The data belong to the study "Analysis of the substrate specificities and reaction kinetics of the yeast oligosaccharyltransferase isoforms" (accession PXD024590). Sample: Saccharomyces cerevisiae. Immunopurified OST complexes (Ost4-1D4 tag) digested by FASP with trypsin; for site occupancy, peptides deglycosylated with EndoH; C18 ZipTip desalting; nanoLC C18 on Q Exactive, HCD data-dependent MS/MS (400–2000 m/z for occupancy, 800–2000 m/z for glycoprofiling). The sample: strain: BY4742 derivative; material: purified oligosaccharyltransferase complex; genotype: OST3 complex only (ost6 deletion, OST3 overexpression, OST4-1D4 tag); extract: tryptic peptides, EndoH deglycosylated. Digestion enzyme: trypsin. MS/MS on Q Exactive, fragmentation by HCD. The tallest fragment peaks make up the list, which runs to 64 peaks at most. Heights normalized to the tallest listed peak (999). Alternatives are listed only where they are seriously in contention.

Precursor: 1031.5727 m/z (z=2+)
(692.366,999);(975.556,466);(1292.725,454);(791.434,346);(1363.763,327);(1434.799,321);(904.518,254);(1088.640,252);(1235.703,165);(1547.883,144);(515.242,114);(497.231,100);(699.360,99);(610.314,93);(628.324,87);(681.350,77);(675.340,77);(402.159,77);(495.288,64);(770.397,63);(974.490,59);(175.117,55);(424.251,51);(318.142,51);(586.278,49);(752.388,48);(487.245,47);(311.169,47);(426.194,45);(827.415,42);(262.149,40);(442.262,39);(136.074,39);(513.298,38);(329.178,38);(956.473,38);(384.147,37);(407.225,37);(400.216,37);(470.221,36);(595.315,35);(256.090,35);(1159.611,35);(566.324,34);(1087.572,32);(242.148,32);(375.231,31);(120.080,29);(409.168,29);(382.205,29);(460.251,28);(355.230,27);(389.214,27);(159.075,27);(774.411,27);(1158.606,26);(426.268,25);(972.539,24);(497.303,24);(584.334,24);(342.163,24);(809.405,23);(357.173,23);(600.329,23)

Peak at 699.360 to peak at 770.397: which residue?
The spacing of 71.037 matches alanine (A), whose residue mass is 71.037.

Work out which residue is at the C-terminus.
Arginine [R].

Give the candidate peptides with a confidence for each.
DASAGLLAAGFIAIVPGYISR
Assignment confidence: secure, 99%

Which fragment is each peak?
175.117 y1; 262.149 y2; 375.231 y3; 595.315 y5; 692.366 y6; 791.434 y7; 904.518 y8; 975.556 y9; 1088.640 y10; 1235.703 y11; 1292.725 y12; 1363.763 y13; 1434.799 y14; 1547.883 y15; 402.159 b5; 515.242 b6; 628.324 b7; 699.360 b8; 770.397 b9; 827.415 b10; 974.490 b11; 1087.572 b12; 1158.606 b13; 675.340 y6-NH3; 774.411 y7-NH3; 256.090 b3-H2O; 384.147 b5-H2O; 497.231 b6-H2O; 610.314 b7-H2O; 681.350 b8-H2O; 752.388 b9-H2O; 809.405 b10-H2O; 956.473 b11-H2O; 159.075 a2; 487.245 a6; 600.329 a7; 242.148 int. AGL; 318.142 int. PGY; 329.178 int. SAGL; 355.230 int. AGLL; 389.214 int. AGFI; 120.080 imm F; 136.074 imm Y; 1159.611 b13 13C